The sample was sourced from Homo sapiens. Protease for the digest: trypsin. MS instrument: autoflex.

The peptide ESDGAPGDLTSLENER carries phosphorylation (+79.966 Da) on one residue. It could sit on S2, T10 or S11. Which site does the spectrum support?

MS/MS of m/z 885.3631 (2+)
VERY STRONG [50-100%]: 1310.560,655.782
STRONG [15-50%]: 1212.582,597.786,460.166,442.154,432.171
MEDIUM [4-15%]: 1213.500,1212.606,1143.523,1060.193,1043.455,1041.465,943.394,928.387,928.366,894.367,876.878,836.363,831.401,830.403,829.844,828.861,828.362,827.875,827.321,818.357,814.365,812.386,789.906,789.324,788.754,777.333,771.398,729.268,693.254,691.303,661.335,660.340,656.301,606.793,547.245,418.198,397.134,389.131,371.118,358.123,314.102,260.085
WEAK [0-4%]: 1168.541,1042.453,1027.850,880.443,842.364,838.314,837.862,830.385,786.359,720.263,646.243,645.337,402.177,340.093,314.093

The site is S11: ESDGAPGDLTS(ph)LENER. S11, not T10, is consistent with y6 at 827.321 and b10 at 943.394. Fits S11, not S2: b5 at 460.166, y11++ at 655.782 and y11 at 1310.560.

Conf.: 0.98
Peaks accounted for:
| m/z | ion |
|---|---|
| 314.102 | b3-H2O |
| 371.118 | b4-H2O |
| 389.131 | b4 |
| 418.198 | y3 |
| 432.171 | a5 |
| 442.154 | b5-H2O |
| 460.166 | b5 |
| 547.245 | y4 |
| 606.793 | y11-H3PO4++ |
| 655.782 | y11++ |
| 660.340 | y5 |
| 691.303 | y12++ |
| 729.268 | b8 |
| 777.333 | y14++ |
| 827.321 | y6 |
| 830.403 | y7-H3PO4 |
| 836.363 | precursor-H3PO4++ |
| 842.364 | b9 |
| 928.387 | y7 |
| 943.394 | b10 |
| 1041.465 | y8 |
| 1212.582 | y11-H3PO4 |
| 1213.500 | y10 |
| 1310.560 | y11 |